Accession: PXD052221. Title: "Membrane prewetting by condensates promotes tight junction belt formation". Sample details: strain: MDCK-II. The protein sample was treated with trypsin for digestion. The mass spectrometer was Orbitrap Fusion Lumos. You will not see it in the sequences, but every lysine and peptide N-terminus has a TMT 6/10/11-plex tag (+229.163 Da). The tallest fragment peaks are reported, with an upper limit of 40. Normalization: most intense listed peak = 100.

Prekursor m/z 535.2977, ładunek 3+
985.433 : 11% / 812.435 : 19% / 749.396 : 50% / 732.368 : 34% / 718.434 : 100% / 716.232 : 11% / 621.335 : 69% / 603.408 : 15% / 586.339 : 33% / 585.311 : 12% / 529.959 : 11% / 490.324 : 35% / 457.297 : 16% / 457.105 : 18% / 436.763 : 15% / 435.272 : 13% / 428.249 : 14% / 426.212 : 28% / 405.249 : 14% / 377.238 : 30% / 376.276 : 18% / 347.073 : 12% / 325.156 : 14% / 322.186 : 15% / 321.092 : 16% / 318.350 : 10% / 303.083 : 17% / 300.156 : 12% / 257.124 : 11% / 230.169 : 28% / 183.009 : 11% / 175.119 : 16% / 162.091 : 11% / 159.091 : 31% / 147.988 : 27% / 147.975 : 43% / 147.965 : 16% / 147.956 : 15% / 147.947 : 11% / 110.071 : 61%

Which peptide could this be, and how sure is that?
FLLDHQGELFR (very strong, 99%)

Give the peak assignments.
y1: 175.119
y2: 322.186
y3: 435.272
y5: 621.335
y6: 749.396
b1: 377.238
b2: 490.324
b3: 603.408
b4: 718.434
b5(2+): 428.249
b8(2+): 585.311
y6-NH3: 732.368
int(GEL): 300.156
imm(H): 110.071
cleaved tag: 230.169

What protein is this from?
Rho GTPase activating protein 1 (ARHGAP1, A0A8C0SFP9), residues 475 to 485.

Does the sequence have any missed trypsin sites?
Zero.